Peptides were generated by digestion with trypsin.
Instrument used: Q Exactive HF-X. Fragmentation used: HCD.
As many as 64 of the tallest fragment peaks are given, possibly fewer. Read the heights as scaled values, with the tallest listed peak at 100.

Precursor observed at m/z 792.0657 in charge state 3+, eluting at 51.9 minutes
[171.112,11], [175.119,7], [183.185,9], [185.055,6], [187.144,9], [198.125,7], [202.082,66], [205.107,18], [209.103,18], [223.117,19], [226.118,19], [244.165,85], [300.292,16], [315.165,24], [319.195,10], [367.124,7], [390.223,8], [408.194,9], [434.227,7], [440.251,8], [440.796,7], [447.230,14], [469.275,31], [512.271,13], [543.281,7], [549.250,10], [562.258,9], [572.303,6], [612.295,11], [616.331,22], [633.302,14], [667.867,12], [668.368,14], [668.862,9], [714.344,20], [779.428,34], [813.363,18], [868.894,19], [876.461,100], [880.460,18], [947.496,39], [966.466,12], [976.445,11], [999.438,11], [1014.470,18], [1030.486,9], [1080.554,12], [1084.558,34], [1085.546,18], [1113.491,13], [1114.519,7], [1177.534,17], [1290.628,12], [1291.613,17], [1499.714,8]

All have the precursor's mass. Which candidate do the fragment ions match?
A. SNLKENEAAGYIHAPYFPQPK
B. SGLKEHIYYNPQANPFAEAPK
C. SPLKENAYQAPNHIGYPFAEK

Option: A; peptide: SNLKENEAAGYIHAPYFPQPK.

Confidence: very strong
What each peak is: 876.46 -> y7, 244.17 -> y2, 202.08 -> b2, 947.50 -> y8, 1084.56 -> y9, 469.28 -> y4, 315.17 -> b3, 714.34 -> b13 2+, 226.12 -> internal-PQ, 209.10 -> internal-HA, 1014.47 -> b10, 1177.53 -> b11, 633.30 -> internal-PYFPQ, 966.47 -> y17 2+, 1290.63 -> b12, 408.19 -> b7 2+, 198.13 -> internal-PQ-CO, 185.06 -> b2-NH3, 572.30 -> b5